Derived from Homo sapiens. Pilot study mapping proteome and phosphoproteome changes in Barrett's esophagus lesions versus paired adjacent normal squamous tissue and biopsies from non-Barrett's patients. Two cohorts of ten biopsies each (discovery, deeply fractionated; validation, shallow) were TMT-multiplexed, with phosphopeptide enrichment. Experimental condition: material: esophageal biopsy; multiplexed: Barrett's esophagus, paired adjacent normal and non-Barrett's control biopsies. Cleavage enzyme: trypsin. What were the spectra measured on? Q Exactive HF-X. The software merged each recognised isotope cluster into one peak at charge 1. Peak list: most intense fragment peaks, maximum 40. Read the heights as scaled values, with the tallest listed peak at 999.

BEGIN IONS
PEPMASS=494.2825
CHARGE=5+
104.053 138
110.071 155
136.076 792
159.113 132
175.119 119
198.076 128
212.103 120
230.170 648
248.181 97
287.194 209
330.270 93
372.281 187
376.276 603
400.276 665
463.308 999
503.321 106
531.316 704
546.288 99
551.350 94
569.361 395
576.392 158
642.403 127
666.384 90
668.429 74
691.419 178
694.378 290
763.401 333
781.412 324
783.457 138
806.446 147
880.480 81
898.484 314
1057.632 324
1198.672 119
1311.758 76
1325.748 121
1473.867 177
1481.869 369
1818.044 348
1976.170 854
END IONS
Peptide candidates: {"[TMT6plex]-GLMYSVNPNK[TMT6plex]VDDLSK[TMT6plex]": 0.99}
Molecular formula: C101[13C]12H186N23[15N]3O32S | Intensity explained: 71% | Bonds covered: 12 of 15 | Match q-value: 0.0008 | Taxon: Homo sapiens | Order taken from the database: P8-V11
Identified fragments: 463.308 = y(2), 136.076 = imm. Y, 531.316 = b(3), 400.276 = b(2), 230.170 = cleaved tag, 376.276 = y(1), 569.361 = internal PNK[TMT6plex], 763.401 = b(5)-H2O, 781.412 = b(5), 898.484 = internal PNK[TMT6plex]VDD, 694.378 = b(4), 287.194 = b(1), 372.281 = a(2), 691.419 = y(4), 1473.867 = y(9), 576.392 = y(3), 806.446 = y(5), 104.053 = imm. M, 783.457 = internal PNK[TMT6plex]VD, 212.103 = internal NP, 503.321 = a(3), 666.384 = a(4), 880.480 = b(6), 668.429 = internal PNK[TMT6plex]V